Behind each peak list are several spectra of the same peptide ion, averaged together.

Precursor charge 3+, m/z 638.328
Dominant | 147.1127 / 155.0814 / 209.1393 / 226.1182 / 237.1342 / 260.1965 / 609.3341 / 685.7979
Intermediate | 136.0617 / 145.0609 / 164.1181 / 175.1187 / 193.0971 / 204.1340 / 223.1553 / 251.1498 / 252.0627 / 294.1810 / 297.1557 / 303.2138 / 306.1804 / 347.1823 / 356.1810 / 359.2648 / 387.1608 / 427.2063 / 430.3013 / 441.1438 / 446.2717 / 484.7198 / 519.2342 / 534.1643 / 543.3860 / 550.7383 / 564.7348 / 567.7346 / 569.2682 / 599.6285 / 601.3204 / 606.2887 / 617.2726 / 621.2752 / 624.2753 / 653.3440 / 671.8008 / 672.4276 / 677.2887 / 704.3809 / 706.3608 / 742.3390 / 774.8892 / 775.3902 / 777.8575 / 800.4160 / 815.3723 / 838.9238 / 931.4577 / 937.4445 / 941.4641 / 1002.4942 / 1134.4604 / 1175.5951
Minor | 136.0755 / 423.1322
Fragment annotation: 147.1127 (y(1) +K), 260.1965 (y(2) +L), 359.2648 (y(3) +V), 430.3013 (y(4) +A), 543.3860 (y(5) +I), 672.4276 (y(6) +E), 1175.5951 (y(10)), 838.9238 (y(14)++), 237.1342 (b(2) +HV), 601.3204 (b(5) +HIN), 427.2063 (b(7)++ +HD), 484.7198 (b(8)++ +D), 564.7348 (b(9)++ +C(cam)), 621.2752 (b(10)++ +L), 685.7979 (b(11)++ +E), 742.3390 (b(12)++ +I), 777.8575 (b(13)++ +A), 356.1810 (b(3)-H2O), 677.2887 (b(11)-NH3++), 209.1393 (a(2)), 223.1553 (internal HI-CO), 251.1498 (internal HI)
Peptide call: HVHINHDDC(cam)LEIAVLK
Probability: 0.99
Modifications: carbamidomethylation on C9
Theoretical neutral mass: 1911.9625 Da
Bond coverage: 12 of 15
Organism: Escherichia coli
Order not fixed by the main ion series: H1-V2, H3-N5

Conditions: Sample organism: Escherichia coli. Fragmentation mode: HCD.